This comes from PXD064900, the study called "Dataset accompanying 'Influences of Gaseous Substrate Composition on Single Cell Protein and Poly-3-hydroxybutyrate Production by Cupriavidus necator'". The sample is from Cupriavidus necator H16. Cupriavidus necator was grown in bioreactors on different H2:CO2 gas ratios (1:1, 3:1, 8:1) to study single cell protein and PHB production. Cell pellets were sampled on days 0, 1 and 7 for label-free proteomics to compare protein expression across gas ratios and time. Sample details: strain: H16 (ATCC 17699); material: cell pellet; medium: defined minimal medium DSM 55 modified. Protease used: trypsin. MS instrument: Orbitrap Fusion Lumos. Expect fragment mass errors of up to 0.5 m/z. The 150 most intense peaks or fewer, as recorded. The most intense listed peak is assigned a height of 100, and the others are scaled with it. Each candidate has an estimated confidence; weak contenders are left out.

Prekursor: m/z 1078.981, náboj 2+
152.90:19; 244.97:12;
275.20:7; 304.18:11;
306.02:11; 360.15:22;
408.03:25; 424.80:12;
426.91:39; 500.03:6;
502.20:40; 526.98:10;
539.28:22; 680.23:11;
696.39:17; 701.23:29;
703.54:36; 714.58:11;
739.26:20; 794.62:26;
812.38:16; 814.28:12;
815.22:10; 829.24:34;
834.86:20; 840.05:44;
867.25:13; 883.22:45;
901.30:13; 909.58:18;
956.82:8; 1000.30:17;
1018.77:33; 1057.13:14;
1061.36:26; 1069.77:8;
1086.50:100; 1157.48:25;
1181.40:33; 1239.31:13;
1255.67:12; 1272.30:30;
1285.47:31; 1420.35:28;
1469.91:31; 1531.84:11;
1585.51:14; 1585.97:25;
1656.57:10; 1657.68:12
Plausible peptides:
1. GEGAEGAGGQADAGEAGAAQAAGGAR [probable]
Modified residues: none
Molecular formula: C83H133N31O37
Calculated monoisotopic mass: 2155.9479 Da
Matched intensity: 36%
Cleavages seen: 10 of 25
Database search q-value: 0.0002
Precursor neutral mass: 2155.947 Da
Order taken from the database: G1-G6, G8-Q10, G14-A16, G17-A18, A19-Q20, G23-R26
Fragment matches:
1086.50 y13
502.20 y6
829.24 y10
1272.30 y15
701.23 y8
1157.48 y14
360.15 y4
1000.30 b12
812.38 y10-NH3
1585.51 y19
867.25 b11-H2O
1239.31 b15-H2O
814.28 b10
1657.68 y20 M+1
1656.57 y20
1069.77 parent-H2O++